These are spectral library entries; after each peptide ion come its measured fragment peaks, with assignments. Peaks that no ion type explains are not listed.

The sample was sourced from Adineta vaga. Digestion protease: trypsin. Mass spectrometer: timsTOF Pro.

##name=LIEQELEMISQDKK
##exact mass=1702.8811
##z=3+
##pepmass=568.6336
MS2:
275.212	9% = y2
369.141	15% = internal-EQE-H2O
371.193	13% = internal-IEQ
387.152	11% = internal-EQE
500.237	14% = internal-IEQE
518.292	11% = y4
587.319	8% = y5-H2O
605.327	100% = y5
613.319	22% = b5
665.836	23% = y11-H2O++
674.845	11% = y11++
675.344	12% = y11++ isotope
718.411	58% = y6
726.410	10% = b6
730.360	18% = y12-H2O++
730.861	25% = y12-H2O++ isotope
831.441	10% = y7-H2O
837.434	8% = b7-H2O
849.451	62% = y7
855.450	15% = b7
960.478	14% = y8-H2O
978.494	67% = y8
1091.578	37% = y9
1202.613	8% = y10-H2O
1220.620	37% = y10
1331.655	32% = y11-NH3
1477.723	84% = y12
1590.807	20% = y13
How sure: 0.99

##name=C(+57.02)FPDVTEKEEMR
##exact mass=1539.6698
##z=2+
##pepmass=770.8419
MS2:
280.111	17% = a2
306.159	2% = y2
308.105	1% = b2
312.153	2% = internal-PDV
520.187	1% = b4
542.245	2% = internal-PDVTE
568.763	1% = y9++
690.828	4% = y11++
821.384	7% = y6
922.435	16% = y7
1021.498	7% = y8
1136.527	5% = y9
1215.567	6% = y10-H2O
1216.545	1% = y10-NH3
1233.580	100% = y10
1540.682	59% = precursor
How sure: 0.99